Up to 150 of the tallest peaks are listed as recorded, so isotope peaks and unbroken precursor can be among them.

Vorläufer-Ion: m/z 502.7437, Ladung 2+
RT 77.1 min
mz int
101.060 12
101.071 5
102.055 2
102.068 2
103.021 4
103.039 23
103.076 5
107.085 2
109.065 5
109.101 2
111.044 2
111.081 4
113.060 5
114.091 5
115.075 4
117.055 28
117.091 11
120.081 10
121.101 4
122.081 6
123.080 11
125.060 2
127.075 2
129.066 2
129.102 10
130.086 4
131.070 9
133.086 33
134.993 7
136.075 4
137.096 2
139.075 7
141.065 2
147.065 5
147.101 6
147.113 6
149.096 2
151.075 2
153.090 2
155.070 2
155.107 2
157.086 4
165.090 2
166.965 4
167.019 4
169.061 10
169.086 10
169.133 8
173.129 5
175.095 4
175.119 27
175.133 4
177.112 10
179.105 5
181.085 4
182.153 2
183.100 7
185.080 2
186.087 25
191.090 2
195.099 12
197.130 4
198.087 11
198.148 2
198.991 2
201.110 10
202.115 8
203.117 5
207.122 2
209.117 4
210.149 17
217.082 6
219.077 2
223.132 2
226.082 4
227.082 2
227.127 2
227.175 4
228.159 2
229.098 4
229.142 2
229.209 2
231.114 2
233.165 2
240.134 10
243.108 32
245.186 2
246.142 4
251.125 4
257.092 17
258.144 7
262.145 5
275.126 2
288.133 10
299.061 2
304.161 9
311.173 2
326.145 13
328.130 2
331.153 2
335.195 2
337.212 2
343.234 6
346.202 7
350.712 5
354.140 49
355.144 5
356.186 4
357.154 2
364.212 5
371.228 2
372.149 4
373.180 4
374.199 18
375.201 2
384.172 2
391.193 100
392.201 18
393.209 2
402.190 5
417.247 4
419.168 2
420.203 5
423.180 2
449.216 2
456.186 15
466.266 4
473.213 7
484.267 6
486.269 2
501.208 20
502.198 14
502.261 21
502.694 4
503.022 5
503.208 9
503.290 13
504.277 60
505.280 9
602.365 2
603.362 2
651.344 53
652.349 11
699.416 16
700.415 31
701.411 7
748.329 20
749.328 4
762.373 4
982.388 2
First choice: (pyro)-QGGQFISER (prob. 99%)
Mods: cyclisation to pyroglutamate on the N-terminus | Molecular formula: C43H65N13O15 | Calculated monoisotopic mass: 1003.4723 Da | Precursor error: +0.5 ppm | Intensity explained: 28% | Bonds covered: 6 of 8 | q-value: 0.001
Annotation: Q immonium (101.071); E immonium (102.055); F immonium (120.081); a2 (141.065); b2 (169.061); y1 (175.119); a3 (198.087); b3 (226.082); GGQ internal (243.108); y2 (304.161); a4 (326.145); b4 (354.140); b4+i (355.144); y3-H2O (373.180); y3 (391.193); y4-H2O (486.269); y5 (651.344); y5+i (652.349); y6-NH3 (762.373)

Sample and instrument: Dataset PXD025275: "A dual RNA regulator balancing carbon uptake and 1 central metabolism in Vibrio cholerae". The sample was taken from Vibrio cholerae O1 biovar El Tor str. N16961. Conditions of this sample: material: cell lysate immunoprecipitate; genotype: wild type with empty vector control; treatment: anti-FLAG pull-down; medium: LB; time: mid-log phase. Protease used: trypsin. Peptides were fragmented with HCD and the spectra were recorded on Q Exactive Plus.